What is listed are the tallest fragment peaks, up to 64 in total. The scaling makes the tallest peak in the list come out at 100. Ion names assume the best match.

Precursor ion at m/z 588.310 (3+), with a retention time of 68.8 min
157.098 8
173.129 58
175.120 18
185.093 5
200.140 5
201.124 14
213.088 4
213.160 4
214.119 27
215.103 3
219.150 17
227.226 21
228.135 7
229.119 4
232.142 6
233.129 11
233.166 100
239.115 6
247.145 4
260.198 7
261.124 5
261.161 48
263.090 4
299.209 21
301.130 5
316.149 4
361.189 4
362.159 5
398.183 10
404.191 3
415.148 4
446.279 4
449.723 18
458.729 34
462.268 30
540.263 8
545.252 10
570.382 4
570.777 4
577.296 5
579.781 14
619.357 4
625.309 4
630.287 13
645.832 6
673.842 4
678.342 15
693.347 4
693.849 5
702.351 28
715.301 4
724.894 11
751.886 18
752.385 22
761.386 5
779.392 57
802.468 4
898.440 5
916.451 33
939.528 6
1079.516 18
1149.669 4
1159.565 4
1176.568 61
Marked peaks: 233.17 (a2), 1176.57 (y10), 173.13 (internal-SL-CO), 779.39 (y7), 261.16 (b2), 458.73 (y8^2), 916.45 (y8), 462.27 (y4), 702.35 (y13^2), 214.12 (internal-VGG), 752.39 (y14^2 13C), 1079.52 (y9), 175.12 (y1), 751.89 (y14^2), 449.72 (y8-H2O^2), 219.15 (internal-FV-CO), 678.34 (y6), 579.78 (y10-H2O^2), 201.12 (internal-SL), 233.13 (internal-PY-CO), 398.18 (internal-PYH), 157.10 (internal-VG), 540.26 (y9^2), 228.14 (internal-GGL), 239.12 (internal-HT), 577.30 (y5), 898.44 (y8-H2O), 261.12 (internal-PY), 301.13 (internal-YH), 761.39 (y7-H2O), 693.85 (y13-H2O^2 13C), 693.35 (y13-H2O^2), 361.19 (internal-FVGG), 673.84 (y12^2), 247.15 (internal-FV)
Candidate sequences:
1) IFVGGLPYHTTDSSLR (99%)
Mods: none
Monoisotopic mass: 1761.9050 Da
Matched intensity: 80%
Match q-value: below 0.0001
Neutral mass: 1761.908 Da
Residues the ladder does not order: I1-F2, G5-L6, S13-L15

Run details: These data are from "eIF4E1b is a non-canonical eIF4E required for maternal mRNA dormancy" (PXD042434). Sample source (organism): Danio rerio. Protease: trypsin. Fragmentation technique: HCD.